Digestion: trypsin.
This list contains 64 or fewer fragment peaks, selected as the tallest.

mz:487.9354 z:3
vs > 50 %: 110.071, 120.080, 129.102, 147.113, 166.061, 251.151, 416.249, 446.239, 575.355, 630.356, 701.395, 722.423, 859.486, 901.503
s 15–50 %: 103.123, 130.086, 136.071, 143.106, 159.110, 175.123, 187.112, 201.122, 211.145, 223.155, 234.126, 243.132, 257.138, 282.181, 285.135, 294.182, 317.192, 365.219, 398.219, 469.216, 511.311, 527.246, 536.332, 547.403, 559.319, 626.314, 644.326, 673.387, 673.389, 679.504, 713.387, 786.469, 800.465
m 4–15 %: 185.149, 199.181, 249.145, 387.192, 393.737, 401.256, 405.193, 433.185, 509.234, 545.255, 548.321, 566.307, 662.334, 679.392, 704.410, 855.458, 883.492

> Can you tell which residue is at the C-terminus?
The residue is arginine (R).

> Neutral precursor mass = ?
In daltons, 1460.784, from (m/z − 1.00728) × 3.

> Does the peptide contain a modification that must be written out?
None to report.

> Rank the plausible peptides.
* VTSSSTVVAALEAAR (99%)

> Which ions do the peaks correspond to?
317.192 (y3 +AAR), 446.239 (y4 +E), 559.319 (y5 +L), 630.356 (y6 +A), 701.395 (y7 +A), 800.465 (y8 +V), 201.122 (b2 +VT), 662.334 (b7), 545.255 (b6-H2O), 644.326 (b7-H2O)

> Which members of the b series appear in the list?
b2 and b7.

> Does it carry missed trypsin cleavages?
None were missed.

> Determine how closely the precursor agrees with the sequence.
We calculate m/z 487.9351, so the error is +0.6 ppm.